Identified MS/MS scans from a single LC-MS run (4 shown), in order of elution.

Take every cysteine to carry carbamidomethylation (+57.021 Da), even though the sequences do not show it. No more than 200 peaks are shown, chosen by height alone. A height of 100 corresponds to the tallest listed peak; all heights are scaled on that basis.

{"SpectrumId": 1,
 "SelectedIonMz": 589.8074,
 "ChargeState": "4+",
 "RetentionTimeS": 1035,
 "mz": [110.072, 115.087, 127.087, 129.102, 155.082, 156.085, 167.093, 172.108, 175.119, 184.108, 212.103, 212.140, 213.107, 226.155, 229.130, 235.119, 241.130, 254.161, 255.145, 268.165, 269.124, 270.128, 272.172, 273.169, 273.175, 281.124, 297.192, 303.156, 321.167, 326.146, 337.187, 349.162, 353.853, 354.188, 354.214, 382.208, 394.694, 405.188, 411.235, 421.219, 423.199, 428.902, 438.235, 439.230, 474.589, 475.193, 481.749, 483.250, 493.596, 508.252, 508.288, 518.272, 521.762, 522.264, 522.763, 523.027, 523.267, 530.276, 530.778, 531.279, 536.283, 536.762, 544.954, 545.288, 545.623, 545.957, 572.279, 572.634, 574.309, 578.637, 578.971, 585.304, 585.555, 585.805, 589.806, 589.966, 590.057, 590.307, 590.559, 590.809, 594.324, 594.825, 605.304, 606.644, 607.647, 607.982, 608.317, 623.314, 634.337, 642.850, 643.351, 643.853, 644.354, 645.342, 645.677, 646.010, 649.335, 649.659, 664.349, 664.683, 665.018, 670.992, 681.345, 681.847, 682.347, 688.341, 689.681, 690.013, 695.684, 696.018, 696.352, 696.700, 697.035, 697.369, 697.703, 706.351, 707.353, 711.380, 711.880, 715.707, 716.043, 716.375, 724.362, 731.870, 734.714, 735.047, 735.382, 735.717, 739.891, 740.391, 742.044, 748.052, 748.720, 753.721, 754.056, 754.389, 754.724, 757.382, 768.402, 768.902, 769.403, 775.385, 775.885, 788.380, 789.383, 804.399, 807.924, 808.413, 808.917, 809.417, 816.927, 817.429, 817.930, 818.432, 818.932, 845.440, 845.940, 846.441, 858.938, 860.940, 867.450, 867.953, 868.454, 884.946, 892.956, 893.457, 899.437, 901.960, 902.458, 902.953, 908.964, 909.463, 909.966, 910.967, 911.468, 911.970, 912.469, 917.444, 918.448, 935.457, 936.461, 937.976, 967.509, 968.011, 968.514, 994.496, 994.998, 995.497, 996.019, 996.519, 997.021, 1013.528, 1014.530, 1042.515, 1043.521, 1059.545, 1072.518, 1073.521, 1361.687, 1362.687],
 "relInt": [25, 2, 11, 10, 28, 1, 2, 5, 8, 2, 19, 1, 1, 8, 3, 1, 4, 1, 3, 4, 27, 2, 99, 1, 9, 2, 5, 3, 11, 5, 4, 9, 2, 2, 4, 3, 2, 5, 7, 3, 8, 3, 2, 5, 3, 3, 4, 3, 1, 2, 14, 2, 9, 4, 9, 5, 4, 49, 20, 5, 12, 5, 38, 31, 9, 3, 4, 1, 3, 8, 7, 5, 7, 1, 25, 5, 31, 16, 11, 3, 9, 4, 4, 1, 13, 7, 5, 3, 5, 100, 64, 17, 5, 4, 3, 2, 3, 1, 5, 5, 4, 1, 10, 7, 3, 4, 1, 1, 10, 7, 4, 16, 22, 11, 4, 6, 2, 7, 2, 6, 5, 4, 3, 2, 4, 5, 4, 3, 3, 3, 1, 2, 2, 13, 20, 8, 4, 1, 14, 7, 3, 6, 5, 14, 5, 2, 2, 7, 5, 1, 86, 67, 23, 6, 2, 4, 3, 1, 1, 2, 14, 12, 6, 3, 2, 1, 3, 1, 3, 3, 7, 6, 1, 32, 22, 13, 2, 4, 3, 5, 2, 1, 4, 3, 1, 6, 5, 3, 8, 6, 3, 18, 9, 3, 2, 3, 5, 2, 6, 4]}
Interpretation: PGGGPGLSTPGGHPKPPHRGGGEPR (confidence 0.99)
Bond coverage: 19 of 24 | Order not fixed by the main ion series: P17-R19, G20-E23
What each peak is: 175.119: y1 | 272.172: y2 | 572.279: y6 | 481.749: y9²⁺ | 1059.545: y10 | 530.276: y10²⁺ | 353.853: y10³⁺ | 594.324: y11²⁺ | 642.850: y12²⁺ | 428.902: y12³⁺ | 711.380: y13²⁺ | 474.589: y13³⁺ | 739.891: y14²⁺ | 493.596: y14³⁺ | 768.402: y15²⁺ | 816.927: y16²⁺ | 544.954: y16³⁺ | 867.450: y17²⁺ | 578.637: y17³⁺ | 910.967: y18²⁺ | 607.647: y18³⁺ | 967.509: y19²⁺ | 645.342: y19³⁺ | 996.019: y20²⁺ | 664.349: y20³⁺ | 696.700: y21³⁺ | 715.707: y22³⁺ | 734.714: y23³⁺ | 753.721: y24³⁺ | 155.082: b2 | 212.103: b3 | 269.124: b4 | 423.199: b6 | 536.283: b7 | 623.314: b8 | 724.362: b9 | 935.457: b12 | 1072.518: b13 | 536.762: b13²⁺ | 649.335: b15²⁺ | 695.684: b23³⁺ | 254.161: y2-H2O | 255.145: y2-NH3 | 1042.515: y10-NH3 | 521.762: y10-NH3²⁺ | 634.337: y12-NH3²⁺ | 807.924: y16-H2O²⁺ | 808.413: y16-NH3²⁺ | 858.938: y17-NH3²⁺ | 901.960: y18-H2O²⁺ | 902.458: y18-NH3²⁺ | 405.188: b6-H2O | 518.272: b7-H2O | 605.304: b8-H2O | 706.351: b9-H2O | 917.444: b12-H2O | 127.087: a2 | 184.108: a3 | 241.130: a4 | 508.288: a7 | 585.304: parent-H2O⁴⁺ | 585.555: parent-NH3⁴⁺ | 589.806: parent⁴⁺ | 226.155: internal PK | 235.119: internal HP | 268.165: internal PGL | 349.162: internal PGGH | 574.309: internal PGGHPK | 110.072: H immonium | 156.085: b2 13C | 213.107: b3 13C | 270.128: b4 13C | 273.175: y2 13C | 354.188: y10³⁺ 13C | 522.264: y10-NH3²⁺ 13C | 530.778: y10²⁺ 13C | 531.279: y10²⁺ 13C2 | 545.288: y16³⁺ 13C | 545.623: y16³⁺ 13C2 | 545.957: y16³⁺ 13C3 | 578.971: y17³⁺ 13C | 585.805: parent-NH3⁴⁺ 13C | 590.057: parent⁴⁺ 13C | 590.307: parent⁴⁺ 13C2 | 590.559: parent⁴⁺ 13C3 | 594.825: y11²⁺ 13C | 607.982: y18³⁺ 13C | 608.317: y18³⁺ 13C2 | 643.351: y12²⁺ 13C | 643.853: y12²⁺ 13C2 | 644.354: y12²⁺ 13C3 | 645.677: y19³⁺ 13C | 646.010: y19³⁺ 13C2 | 664.683: y20³⁺ 13C | 665.018: y20³⁺ 13C2 | 696.018: b23³⁺ 13C | 696.352: b23³⁺ 13C2 | 697.035: y21³⁺ 13C | 697.369: y21³⁺ 13C2 | 697.703: y21³⁺ 13C3 | 707.353: b9-H2O 13C | 711.880: y13²⁺ 13C | 716.043: y22³⁺ 13C | 716.375: y22³⁺ 13C2 | 735.047: y23³⁺ 13C | 735.382: y23³⁺ 13C2 | 735.717: y23³⁺ 13C3 | 740.391: y14²⁺ 13C | 754.056: y24³⁺ 13C | 754.389: y24³⁺ 13C2 | 754.724: y24³⁺ 13C3 | 768.902: y15²⁺ 13C | 769.403: y15²⁺ 13C2 | 808.917: y16-NH3²⁺ 13C | 809.417: y16-NH3²⁺ 13C2 | 817.429: y16²⁺ 13C | 817.930: y16²⁺ 13C2 | 818.432: y16²⁺ 13C3 | 867.953: y17²⁺ 13C | 868.454: y17²⁺ 13C2 | 902.953: y18-NH3²⁺ 13C | 911.468: y18²⁺ 13C | 911.970: y18²⁺ 13C2 | 912.469: y18²⁺ 13C3 | 918.448: b12-H2O 13C | 936.461: b12 13C | 968.011: y19²⁺ 13C | 968.514: y19²⁺ 13C2 | 996.519: y20²⁺ 13C | 997.021: y20²⁺ 13C2 | 1043.521: y10-NH3 13C | 1073.521: b13 13C

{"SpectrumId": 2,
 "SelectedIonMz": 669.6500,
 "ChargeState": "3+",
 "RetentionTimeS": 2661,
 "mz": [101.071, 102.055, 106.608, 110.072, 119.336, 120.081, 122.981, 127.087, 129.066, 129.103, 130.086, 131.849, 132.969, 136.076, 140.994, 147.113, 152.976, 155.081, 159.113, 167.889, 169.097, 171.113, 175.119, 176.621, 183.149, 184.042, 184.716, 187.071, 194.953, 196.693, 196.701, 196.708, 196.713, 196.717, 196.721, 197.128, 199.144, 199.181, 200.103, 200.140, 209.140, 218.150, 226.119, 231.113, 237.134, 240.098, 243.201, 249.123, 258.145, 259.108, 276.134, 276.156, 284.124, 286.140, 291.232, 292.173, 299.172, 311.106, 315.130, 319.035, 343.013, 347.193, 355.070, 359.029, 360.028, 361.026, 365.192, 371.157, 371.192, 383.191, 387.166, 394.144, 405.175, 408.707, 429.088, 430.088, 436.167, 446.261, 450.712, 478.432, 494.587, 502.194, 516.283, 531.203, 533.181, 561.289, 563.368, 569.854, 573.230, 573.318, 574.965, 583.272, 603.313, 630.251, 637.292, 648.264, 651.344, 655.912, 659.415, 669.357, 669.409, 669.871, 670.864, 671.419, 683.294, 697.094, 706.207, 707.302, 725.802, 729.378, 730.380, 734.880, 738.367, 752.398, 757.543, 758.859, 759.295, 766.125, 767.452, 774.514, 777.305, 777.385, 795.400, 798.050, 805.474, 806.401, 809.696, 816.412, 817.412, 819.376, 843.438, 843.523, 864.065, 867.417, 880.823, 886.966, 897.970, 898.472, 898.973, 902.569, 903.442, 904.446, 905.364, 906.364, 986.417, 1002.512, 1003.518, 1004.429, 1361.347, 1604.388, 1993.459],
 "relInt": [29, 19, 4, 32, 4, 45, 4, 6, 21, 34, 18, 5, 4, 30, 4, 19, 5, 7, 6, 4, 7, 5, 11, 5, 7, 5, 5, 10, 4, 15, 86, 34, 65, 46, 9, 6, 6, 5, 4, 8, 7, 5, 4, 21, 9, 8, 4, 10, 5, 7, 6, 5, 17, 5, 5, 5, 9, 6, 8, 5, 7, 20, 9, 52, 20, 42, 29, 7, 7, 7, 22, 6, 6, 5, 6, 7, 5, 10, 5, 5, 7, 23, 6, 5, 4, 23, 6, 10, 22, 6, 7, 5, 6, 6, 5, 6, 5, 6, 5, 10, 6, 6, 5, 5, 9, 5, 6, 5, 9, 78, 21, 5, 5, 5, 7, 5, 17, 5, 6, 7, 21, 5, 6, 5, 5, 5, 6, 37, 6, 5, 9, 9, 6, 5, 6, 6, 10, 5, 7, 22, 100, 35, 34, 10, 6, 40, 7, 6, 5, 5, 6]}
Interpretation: EFQDAGEQVVSSPADVAEK with an M+1 precursor (confidence 0.90)
Bond coverage: 13 of 18 | Order not fixed by the main ion series: E1-Q3, D4-G6, P13-A14
What each peak is: 147.113: y1 | 276.156: y2 | 347.193: y3 | 446.261: y4 | 561.289: y5 | 729.378: y7 | 365.192: y7²⁺ | 816.412: y8 | 408.707: y8²⁺ | 903.442: y9 | 1002.512: y10 | 405.175: b3 | 648.264: b6 | 777.305: b7 | 905.364: b8 | 1004.429: b9 | 129.103: y1-H2O | 130.086: y1-NH3 | 258.145: y2-H2O | 259.108: b2-H2O | 387.166: b3-H2O | 502.194: b4-H2O | 573.230: b5-H2O | 630.251: b6-H2O | 759.295: b7-H2O | 986.417: b9-H2O | 102.055: a1 | 249.123: a2 | 129.066: internal AG | 169.097: internal PA | 171.113: internal VA | 187.071: internal DA | 199.144: internal VV | 276.134: internal FQ | 284.124: internal PAD | 286.140: internal ADV | 315.130: internal QDA | 371.157: internal SPAD | 371.192: internal VSSP | 383.191: internal PADV | 583.272: internal PADVAE | 101.071: Q immonium | 120.081: F immonium | 730.380: y7 13C | 817.412: y8 13C | 904.446: y9 13C | 906.364: b8 13C | 1003.518: y10 13C

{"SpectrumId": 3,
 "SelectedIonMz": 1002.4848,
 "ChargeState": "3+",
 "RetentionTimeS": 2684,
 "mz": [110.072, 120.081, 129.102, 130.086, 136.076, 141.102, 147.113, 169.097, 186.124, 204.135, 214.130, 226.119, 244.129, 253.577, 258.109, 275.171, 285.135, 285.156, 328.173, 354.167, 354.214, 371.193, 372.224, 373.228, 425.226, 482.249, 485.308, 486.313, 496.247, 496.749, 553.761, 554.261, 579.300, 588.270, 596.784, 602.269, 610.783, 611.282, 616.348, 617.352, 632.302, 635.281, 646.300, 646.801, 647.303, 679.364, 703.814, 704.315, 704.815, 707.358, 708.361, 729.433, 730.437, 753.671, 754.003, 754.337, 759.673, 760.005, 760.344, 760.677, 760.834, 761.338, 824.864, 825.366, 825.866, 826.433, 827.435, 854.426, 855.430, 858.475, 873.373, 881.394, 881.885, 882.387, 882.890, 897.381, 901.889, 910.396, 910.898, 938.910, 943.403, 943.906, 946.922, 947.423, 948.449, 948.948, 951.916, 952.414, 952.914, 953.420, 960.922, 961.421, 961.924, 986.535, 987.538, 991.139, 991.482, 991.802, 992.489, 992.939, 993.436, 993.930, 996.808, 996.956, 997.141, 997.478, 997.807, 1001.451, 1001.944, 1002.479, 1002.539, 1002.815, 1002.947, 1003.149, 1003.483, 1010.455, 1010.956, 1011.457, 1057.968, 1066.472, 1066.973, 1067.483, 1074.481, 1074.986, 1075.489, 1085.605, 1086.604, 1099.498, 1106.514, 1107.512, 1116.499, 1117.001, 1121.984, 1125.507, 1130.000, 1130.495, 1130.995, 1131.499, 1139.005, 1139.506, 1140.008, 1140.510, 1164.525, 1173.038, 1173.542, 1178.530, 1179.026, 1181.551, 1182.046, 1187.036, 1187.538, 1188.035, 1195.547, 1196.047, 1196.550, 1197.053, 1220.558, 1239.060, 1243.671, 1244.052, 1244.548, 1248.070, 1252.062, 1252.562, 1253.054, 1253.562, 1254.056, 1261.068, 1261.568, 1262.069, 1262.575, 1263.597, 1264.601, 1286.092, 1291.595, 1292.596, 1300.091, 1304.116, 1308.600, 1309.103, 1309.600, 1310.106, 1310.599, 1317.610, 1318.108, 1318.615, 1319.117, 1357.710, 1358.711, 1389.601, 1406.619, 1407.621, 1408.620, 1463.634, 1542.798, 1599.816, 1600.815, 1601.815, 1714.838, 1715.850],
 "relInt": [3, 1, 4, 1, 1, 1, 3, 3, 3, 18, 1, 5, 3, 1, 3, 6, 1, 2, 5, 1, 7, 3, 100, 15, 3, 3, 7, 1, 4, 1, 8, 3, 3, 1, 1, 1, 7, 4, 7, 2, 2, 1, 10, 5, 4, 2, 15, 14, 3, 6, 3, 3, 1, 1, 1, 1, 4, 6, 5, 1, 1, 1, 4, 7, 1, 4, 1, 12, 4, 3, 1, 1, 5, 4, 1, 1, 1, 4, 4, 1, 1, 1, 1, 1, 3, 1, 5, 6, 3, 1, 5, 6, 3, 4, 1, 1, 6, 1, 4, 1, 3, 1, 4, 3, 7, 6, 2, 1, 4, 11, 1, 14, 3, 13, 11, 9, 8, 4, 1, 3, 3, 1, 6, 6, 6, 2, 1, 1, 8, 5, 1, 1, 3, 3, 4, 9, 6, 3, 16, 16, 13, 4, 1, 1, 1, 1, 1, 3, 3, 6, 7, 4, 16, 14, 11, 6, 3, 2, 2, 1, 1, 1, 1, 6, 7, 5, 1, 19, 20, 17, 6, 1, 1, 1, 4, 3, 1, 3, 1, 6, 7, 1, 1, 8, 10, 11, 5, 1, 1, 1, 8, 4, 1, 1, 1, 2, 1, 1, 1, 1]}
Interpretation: GRGGPPGQFHDNAN(deam)GGQNGTVQEIMIPAGK (confidence 0.99)
Bond coverage: 26 of 29 | Order not fixed by the main ion series: G1-R2, P6-G7
What each peak is: 147.113: y1 | 204.135: y2 | 275.171: y3 | 372.224: y4 | 485.308: y5 | 616.348: y6 | 729.433: y7 | 858.475: y8 | 986.535: y9 | 1085.605: y10 | 1243.671: y12 | 1357.710: y13 | 679.364: y13²⁺ | 1542.798: y15 | 1599.816: y16 | 1714.838: y17 | 214.130: b2 | 328.173: b4 | 425.226: b5 | 579.300: b7 | 707.358: b8 | 854.426: b9 | 991.482: b10 | 496.247: b10²⁺ | 1106.514: b11 | 553.761: b11²⁺ | 1220.558: b12 | 610.783: b12²⁺ | 1291.595: b13 | 646.300: b13²⁺ | 1406.619: b14 | 703.814: b14²⁺ | 1463.634: b15 | 760.834: b16²⁺ | 824.864: b17²⁺ | 881.885: b18²⁺ | 910.396: b19²⁺ | 960.922: b20²⁺ | 1010.455: b21²⁺ | 1074.481: b22²⁺ | 1139.005: b23²⁺ | 1195.547: b24²⁺ | 1261.068: b25²⁺ | 1317.610: b26²⁺ | 129.102: y1-H2O | 130.086: y1-NH3 | 186.124: y2-H2O | 354.214: y4-H2O | 602.269: b12-NH3²⁺ | 1389.601: b14-NH3 | 873.373: b18-NH3²⁺ | 901.889: b19-NH3²⁺ | 951.916: b20-H2O²⁺ | 1130.000: b23-H2O²⁺ | 1130.495: b23-NH3²⁺ | 1187.036: b24-NH3²⁺ | 1252.062: b25-H2O²⁺ | 1252.562: b25-NH3²⁺ | 1308.600: b26-H2O²⁺ | 1309.103: b26-NH3²⁺ | 826.433: a9 | 1263.597: a13 | 996.808: parent-NH3³⁺ | 1002.479: parent³⁺ | 141.102: internal PA-CO | 169.097: internal PA | 226.119: internal PAG | 258.109: internal QE | 285.135: internal FH | 371.193: internal QEI | 110.072: H immonium | 120.081: F immonium | 373.228: y4 13C | 486.313: y5 13C | 496.749: b10²⁺ 13C | 554.261: b11²⁺ 13C | 611.282: b12²⁺ 13C | 617.352: y6 13C | 646.801: b13²⁺ 13C | 647.303: b13²⁺ 13C2 | 704.315: b14²⁺ 13C | 704.815: b14²⁺ 13C2 | 708.361: b8 13C | 730.437: y7 13C | 761.338: b16²⁺ 13C | 825.366: b17²⁺ 13C | 825.866: b17²⁺ 13C2 | 827.435: a9 13C | 855.430: b9 13C | 882.387: b18²⁺ 13C | 882.890: b18²⁺ 13C2 | 910.898: b19²⁺ 13C | 952.414: b20-H2O²⁺ 13C | 952.914: b20-H2O²⁺ 13C2 | 953.420: b20-H2O²⁺ 13C3 | 961.421: b20²⁺ 13C | 961.924: b20²⁺ 13C2 | 987.538: y9 13C | 992.489: b10 13C | 997.141: parent-NH3³⁺ 13C | 997.478: parent-NH3³⁺ 13C2 | 997.807: parent-NH3³⁺ 13C3 | 1002.815: parent³⁺ 13C | 1003.149: parent³⁺ 13C2 | 1003.483: parent³⁺ 13C3 | 1010.956: b21²⁺ 13C | 1011.457: b21²⁺ 13C2 | 1074.986: b22²⁺ 13C | 1075.489: b22²⁺ 13C2 | 1086.604: y10 13C | 1107.512: b11 13C | 1130.995: b23-NH3²⁺ 13C | 1131.499: b23-NH3²⁺ 13C2 | 1139.506: b23²⁺ 13C | 1140.008: b23²⁺ 13C2 | 1140.510: b23²⁺ 13C3 | 1187.538: b24-NH3²⁺ 13C | 1188.035: b24-NH3²⁺ 13C2 | 1196.047: b24²⁺ 13C | 1196.550: b24²⁺ 13C2 | 1197.053: b24²⁺ 13C3 | 1253.054: b25-NH3²⁺ 13C | 1253.562: b25-NH3²⁺ 13C2 | 1254.056: b25-NH3²⁺ 13C3 | 1261.568: b25²⁺ 13C | 1262.069: b25²⁺ 13C2 | 1262.575: b25²⁺ 13C3 | 1264.601: a13 13C | 1292.596: b13 13C | 1309.600: b26-NH3²⁺ 13C | 1310.106: b26-NH3²⁺ 13C2 | 1310.599: b26-NH3²⁺ 13C3 | 1318.108: b26²⁺ 13C | 1318.615: b26²⁺ 13C2 | 1319.117: b26²⁺ 13C3 | 1358.711: y13 13C | 1407.621: b14 13C | 1408.620: b14 13C2 | 1600.815: y16 13C | 1601.815: y16 13C2 | 1715.850: y17 13C

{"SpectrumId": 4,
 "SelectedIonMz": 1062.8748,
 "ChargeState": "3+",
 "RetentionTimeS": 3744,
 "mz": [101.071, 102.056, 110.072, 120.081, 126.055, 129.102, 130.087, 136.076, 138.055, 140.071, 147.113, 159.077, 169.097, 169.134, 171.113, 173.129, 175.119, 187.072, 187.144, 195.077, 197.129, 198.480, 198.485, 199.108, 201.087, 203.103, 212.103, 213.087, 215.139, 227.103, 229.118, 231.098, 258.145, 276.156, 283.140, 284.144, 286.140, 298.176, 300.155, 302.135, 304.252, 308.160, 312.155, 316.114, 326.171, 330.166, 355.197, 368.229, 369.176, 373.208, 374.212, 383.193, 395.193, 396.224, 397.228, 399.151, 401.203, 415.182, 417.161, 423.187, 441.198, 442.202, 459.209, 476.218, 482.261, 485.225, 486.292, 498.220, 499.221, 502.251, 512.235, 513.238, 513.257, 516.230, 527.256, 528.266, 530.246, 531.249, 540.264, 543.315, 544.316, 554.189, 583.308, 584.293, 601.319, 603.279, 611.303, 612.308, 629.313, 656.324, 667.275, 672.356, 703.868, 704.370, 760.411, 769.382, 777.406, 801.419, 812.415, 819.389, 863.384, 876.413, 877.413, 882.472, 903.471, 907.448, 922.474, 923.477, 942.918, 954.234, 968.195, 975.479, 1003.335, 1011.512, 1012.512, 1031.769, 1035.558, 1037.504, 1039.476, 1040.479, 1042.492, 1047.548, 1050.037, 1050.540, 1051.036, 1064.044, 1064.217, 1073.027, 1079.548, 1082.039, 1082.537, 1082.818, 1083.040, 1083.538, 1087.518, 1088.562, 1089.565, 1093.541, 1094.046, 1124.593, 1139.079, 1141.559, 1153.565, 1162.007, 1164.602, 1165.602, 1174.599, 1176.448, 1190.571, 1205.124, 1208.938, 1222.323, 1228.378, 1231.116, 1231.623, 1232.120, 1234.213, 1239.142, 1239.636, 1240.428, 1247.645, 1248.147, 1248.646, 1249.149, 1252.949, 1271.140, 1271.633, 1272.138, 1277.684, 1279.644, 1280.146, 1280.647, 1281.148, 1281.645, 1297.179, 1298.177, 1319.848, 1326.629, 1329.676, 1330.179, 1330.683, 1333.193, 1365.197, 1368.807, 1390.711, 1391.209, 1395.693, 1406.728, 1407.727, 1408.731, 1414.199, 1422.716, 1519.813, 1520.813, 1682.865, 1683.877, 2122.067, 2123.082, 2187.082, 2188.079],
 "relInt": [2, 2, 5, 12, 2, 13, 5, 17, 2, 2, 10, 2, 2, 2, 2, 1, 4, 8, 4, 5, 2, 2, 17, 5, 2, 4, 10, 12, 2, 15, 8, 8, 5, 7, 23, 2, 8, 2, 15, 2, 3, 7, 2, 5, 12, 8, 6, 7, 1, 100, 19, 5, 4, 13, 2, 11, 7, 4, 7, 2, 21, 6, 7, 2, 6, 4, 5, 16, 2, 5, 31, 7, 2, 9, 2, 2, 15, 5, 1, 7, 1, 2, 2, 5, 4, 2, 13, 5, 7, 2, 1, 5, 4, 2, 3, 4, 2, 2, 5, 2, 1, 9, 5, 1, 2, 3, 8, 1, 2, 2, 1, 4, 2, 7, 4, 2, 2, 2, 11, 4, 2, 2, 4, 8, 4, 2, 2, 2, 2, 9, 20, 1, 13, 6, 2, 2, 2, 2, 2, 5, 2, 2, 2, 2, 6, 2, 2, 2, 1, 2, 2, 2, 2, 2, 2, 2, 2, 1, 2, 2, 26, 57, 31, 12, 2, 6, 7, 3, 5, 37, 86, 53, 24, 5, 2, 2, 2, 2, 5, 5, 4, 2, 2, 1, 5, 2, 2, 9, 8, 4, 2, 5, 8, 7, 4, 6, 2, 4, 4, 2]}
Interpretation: ETIDAVPNAIPGRTDIELEIYGM(ox)EGIPEK (confidence 0.90)
Bond coverage: 15 of 28 | Order not fixed by the main ion series: E1-T2, I3-D4, N8-I10, P11-I20
What each peak is: 147.113: y1 | 276.156: y2 | 373.208: y3 | 486.292: y4 | 543.315: y5 | 672.356: y6 | 819.389: y7 | 876.413: y8 | 1039.476: y9 | 1082.039: y19²⁺ | 1231.116: y22²⁺ | 1279.644: y23²⁺ | 231.098: b2 | 459.209: b4 | 530.246: b5 | 629.313: b6 | 129.102: y1-H2O | 130.087: y1-NH3 | 258.145: y2-H2O | 355.197: y3-H2O | 812.415: y8-CH4SO | 975.479: y9-CH4SO | 1088.562: y10-CH4SO | 1330.683: y12-CH4SO | 1050.037: y19-CH4SO²⁺ | 1073.027: y19-H2O²⁺ | 1247.645: y23-CH4SO²⁺ | 1271.140: y23-NH3²⁺ | 213.087: b2-H2O | 326.171: b3-H2O | 441.198: b4-H2O | 512.235: b5-H2O | 611.303: b6-H2O | 102.056: a1 | 203.103: a2 | 502.251: a5 | 601.319: a6 | 283.140: internal PNA | 286.140: internal DAV | 300.155: internal IDA | 312.155: internal TID-H2O | 330.166: internal TID | 383.193: internal DAVP | 396.224: internal PNAI | 401.203: internal TIDA | 527.256: internal PGRTD | 136.076: Y immonium | 284.144: internal PNA 13C | 374.212: y3 13C | 397.228: internal PNAI 13C | 442.202: b4-H2O 13C | 513.238: b5-H2O 13C | 531.249: b5 13C | 544.316: y5 13C | 612.308: b6-H2O 13C | 877.413: y8 13C | 1040.479: y9 13C | 1050.540: y19-CH4SO²⁺ 13C | 1051.036: y19-CH4SO²⁺ 13C2 | 1082.537: y19²⁺ 13C | 1083.040: y19²⁺ 13C2 | 1083.538: y19²⁺ 13C3 | 1089.565: y10-CH4SO 13C | 1231.623: y22²⁺ 13C | 1232.120: y22²⁺ 13C2 | 1248.147: y23-CH4SO²⁺ 13C | 1248.646: y23-CH4SO²⁺ 13C2 | 1249.149: y23-CH4SO²⁺ 13C3 | 1271.633: y23-NH3²⁺ 13C | 1272.138: y23-NH3²⁺ 13C2 | 1280.146: y23²⁺ 13C | 1280.647: y23²⁺ 13C2 | 1281.148: y23²⁺ 13C3

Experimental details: Derived from Homo sapiens. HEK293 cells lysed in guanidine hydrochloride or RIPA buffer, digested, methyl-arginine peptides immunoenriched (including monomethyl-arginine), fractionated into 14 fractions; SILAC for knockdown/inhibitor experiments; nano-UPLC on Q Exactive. Sample details: strain: HEK293; material: cells; fraction: 06. The digesting enzyme was trypsin. Peptides were fragmented with HCD.